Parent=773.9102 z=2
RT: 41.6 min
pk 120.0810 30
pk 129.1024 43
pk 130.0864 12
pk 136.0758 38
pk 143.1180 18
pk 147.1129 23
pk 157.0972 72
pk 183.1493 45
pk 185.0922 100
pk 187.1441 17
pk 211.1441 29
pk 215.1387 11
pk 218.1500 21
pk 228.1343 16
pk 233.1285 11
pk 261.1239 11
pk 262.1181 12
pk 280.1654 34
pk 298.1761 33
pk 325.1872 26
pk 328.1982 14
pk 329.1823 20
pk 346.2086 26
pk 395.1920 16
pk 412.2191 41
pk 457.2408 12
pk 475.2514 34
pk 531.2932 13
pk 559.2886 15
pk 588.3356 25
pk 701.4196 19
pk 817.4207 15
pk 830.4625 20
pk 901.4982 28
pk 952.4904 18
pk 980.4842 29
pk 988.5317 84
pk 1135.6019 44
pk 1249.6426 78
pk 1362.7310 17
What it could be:
* SPINFSAELLEQAK: 99%
Molecular formula: C69H111N17O23; Monoisotopic mass: 1545.8039 Da; Cleavages seen: 12 of 13; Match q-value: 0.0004; Observed mass: 1545.806 Da; Stretches of unproven order: S1-P2
Fragment matches: b2+ (185.0922), y9+ (988.5317), y11+ (1249.6426), a2+ (157.0972), internal PI-CO (183.1493), y10+ (1135.6019), y1-H2O+ (129.1024), b4+ (412.2191), b3-H2O+ (280.1654), y4+ (475.2514), b3+ (298.1761), immonium F (120.0810), internal PI (211.1441), y8+ (901.4982), y3+ (346.2086), internal PIN (325.1872), y5+ (588.3356), y1+ (147.1129), y2+ (218.1500), y3-NH3+ (329.1823), y7+ (830.4625), y6+ (701.4196), y12+ (1362.7310), b4-NH3+ (395.1920), internal IN (228.1343), b5+ (559.2886), y3-H2O+ (328.1982), a5+ (531.2932), internal NF (262.1181), y4-H2O+ (457.2408), y1-NH3+ (130.0864)

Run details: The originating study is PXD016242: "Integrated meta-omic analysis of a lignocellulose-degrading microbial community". Experimental condition: organism: SEM1b microbial consortium (Ruminiclostridium thermocellum, Coprothermobacter proteolyticus, Methanothermobacter thermautotrophicus and others); material: cells from culture; medium: spruce cellulose medium; time: 38 h. The proteins had been digested by trypsin. Which instrument and fragmentation? Q Exactive and HCD.